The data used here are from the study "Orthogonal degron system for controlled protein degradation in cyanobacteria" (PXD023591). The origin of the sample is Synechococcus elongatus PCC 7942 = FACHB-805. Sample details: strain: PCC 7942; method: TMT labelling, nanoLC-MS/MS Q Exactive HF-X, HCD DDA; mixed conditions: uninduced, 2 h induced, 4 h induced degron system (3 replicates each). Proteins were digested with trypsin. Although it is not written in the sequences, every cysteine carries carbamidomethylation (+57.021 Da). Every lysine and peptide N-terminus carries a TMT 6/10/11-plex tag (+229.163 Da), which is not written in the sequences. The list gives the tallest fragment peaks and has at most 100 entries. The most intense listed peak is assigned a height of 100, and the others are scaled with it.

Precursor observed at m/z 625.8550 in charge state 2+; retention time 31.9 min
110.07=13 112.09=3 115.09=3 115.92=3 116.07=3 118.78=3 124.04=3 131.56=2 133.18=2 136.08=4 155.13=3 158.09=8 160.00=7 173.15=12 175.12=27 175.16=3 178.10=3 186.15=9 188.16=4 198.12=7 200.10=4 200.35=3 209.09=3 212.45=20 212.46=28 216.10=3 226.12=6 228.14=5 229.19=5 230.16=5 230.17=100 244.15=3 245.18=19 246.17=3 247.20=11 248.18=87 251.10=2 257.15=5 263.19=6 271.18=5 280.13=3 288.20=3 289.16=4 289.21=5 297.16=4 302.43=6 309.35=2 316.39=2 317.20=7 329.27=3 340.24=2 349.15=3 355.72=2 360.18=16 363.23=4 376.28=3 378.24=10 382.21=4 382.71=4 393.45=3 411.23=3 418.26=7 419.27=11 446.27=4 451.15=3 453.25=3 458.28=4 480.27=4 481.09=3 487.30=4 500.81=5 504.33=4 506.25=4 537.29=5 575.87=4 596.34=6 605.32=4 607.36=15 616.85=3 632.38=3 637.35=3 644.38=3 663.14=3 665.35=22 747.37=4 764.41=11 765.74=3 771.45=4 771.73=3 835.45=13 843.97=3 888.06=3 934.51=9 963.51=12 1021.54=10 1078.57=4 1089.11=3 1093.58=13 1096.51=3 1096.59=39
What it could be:
#1 SYGQVAQIR | very strong
PTMs: only the fixed ones
Molecular formula: C52[13C]4H92N15[15N]O16
Intensity explained: 32%
Peaks accounted for:
175.12  y1+
288.20  y2+
487.30  y4+
244.15  y4++
771.45  y7+
934.51  y8+
317.20  b1+
480.27  b2+
537.29  b3+
665.35  b4+
764.41  b5+
835.45  b6+
963.51  b7+
158.09  y1-NH3+
271.18  y2-NH3+
289.21  a1+
637.35  a4+
616.85  p-H2O++
112.09  Imm-R-NH3
136.08  Imm-Y
230.17  whole tag